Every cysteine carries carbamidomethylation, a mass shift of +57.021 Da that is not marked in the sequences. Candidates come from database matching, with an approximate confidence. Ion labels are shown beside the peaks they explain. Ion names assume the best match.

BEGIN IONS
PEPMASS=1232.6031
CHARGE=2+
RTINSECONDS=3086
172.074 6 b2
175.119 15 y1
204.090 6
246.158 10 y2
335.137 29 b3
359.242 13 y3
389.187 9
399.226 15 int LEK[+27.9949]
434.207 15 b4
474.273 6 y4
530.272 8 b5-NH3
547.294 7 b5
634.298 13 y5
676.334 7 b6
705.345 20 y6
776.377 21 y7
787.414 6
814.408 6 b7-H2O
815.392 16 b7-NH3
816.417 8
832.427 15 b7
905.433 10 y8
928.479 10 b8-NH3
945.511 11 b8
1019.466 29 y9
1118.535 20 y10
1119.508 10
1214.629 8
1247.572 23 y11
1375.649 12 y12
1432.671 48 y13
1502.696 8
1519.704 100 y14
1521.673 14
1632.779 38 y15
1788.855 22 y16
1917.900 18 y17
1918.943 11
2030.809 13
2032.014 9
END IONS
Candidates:
* GNYVLEK[+27.9949]ISGQEVNEAACDIAR: 90%
Theoretical neutral mass: 2463.1700 Da; Precursor error: +8.8 ppm; Share of listed intensity explained: 85%; Backbone bonds with an ion: 20 of 21; Taxon: Homo sapiens; Residues the ladder does not order: G1-N2

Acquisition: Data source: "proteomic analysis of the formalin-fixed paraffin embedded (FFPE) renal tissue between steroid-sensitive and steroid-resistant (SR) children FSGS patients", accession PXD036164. The sample analysed here came from Homo sapiens. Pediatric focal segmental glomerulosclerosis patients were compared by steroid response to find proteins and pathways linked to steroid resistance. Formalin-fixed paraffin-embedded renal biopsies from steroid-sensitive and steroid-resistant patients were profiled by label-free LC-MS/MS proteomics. Sample details: material: kidney biopsy, formalin-fixed paraffin-embedded; clinical group: focal segmental glomerulosclerosis (children). Digestion: trypsin. The spectra come from Q Exactive HF, and fragmentation was by HCD.